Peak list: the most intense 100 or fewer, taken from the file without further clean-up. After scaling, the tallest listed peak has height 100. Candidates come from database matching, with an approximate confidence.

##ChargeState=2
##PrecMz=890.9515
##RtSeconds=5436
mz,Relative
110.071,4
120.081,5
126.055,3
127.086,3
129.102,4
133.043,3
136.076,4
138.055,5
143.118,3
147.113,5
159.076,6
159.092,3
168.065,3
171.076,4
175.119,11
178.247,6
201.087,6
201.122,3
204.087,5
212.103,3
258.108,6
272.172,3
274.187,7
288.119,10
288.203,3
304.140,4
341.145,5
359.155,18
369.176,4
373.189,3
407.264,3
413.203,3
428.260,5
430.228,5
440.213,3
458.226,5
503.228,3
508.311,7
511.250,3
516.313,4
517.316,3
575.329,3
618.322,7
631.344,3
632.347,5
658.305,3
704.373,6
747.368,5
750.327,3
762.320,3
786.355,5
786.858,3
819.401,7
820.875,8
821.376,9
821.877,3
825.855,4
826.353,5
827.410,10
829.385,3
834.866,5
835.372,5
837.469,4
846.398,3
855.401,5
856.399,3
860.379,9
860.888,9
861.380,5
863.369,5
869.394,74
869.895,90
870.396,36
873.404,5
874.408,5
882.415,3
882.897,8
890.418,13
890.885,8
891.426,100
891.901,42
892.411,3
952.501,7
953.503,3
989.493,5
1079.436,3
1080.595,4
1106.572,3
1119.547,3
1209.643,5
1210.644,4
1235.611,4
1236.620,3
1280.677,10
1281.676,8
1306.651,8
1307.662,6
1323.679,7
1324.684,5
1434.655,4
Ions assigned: Imm-F 120.08, y1-H2O 129.10, y1 147.11, b2 159.08, int GEA 258.11, b3 288.12, b4-H2O 341.15, b4 359.16, y3 407.26, a5 430.23, b5-H2O 440.21, b5 458.23, y4 508.31, b6-H2O 511.25, b7 658.31, y7 837.47, y8 952.50, y8 iso1 953.50, y9-NH3 1106.57, y10-NH3 1235.61, y10-NH3 iso1 1236.62, y11-NH3 1306.65, y11-NH3 iso1 1307.66, y11 1323.68, y11 iso1 1324.68
Best match: TGEAVAEK(+43.01)DSEITFIK
Confidence: 90%
Alternative assignments: none close
Chemical formula: C77H125N19O29
Intensity explained: 17%
Bond coverage: 10 of 15
Taxon: Homo sapiens
Order not shown by the fragments: T1-G2, A6-E7, S10-I12, F14-I15

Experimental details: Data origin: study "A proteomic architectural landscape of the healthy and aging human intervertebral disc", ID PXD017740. The sample was sourced from Homo sapiens. Spatial proteomics of human lumbar intervertebral discs from a young and an aged cadaver, sampling 11 locations (outer and inner annulus fibrosus, nucleus pulposus and transition zone) across three disc levels to build a reference proteome and describe age-related changes. The sample: material: intervertebral disc; extract: 4M guanidine hydrochloride extract, tryptic peptides; fraction: high pH reversed-phase fraction 2. The proteins were cleaved with trypsin. The measurements used Orbitrap Fusion Lumos as the mass spectrometer and HCD for fragmentation.